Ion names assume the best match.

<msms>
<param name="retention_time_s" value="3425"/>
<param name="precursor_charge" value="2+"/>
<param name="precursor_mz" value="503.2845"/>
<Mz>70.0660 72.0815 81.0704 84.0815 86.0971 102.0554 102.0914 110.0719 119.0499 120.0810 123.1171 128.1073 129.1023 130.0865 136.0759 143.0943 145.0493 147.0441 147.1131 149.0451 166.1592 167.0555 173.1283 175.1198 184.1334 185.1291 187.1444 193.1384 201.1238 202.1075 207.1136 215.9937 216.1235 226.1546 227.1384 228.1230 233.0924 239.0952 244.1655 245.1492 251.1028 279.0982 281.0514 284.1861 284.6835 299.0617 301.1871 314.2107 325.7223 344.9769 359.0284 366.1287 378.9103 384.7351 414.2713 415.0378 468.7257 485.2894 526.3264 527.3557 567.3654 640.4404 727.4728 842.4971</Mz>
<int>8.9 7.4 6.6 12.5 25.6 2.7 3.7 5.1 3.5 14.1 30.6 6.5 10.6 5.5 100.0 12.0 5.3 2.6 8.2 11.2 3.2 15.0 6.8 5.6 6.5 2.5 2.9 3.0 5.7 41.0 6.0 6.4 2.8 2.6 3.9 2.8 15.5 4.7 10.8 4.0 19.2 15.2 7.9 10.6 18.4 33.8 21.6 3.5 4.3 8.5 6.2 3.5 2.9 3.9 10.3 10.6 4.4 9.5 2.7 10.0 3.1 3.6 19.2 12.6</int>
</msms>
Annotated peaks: 147.1131 y1 +K, 244.1655 y2 +P, 301.1871 y3 +G, 414.2713 y4 +L, 527.3557 y5 +L, 640.4404 y6 +L, 727.4728 y7 +S, 842.4971 y8 +D, 279.0982 b2 +YD, 366.1287 b3 +S, 129.1023 y1-H2O, 130.0865 y1-NH3, 226.1546 y2-H2O, 227.1384 y2-NH3, 251.1028 a2, 173.1283 SL-CO internal, 201.1238 SL internal, 70.0660 immonium P, 84.0815 immonium K-NH3, 86.0971 immonium L/I, 136.0759 immonium Y
Match: YDSLLLGPK, confident, 99%
PTMs: none
Elemental formula: C47H76N10O14
Calculated mass: 1004.5542 Da
Precursor error: +0.2 ppm
Bonds covered: 8 of 8
Protein's organism: Mus musculus
Order taken from the database: none

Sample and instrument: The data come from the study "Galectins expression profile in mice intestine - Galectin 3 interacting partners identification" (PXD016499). Sample origin: Mus musculus. The sample: strain: C57BL/6; material: jejunum enterocytes. Peptides were produced with trypsin as the protease. Acquired with HCD fragmentation.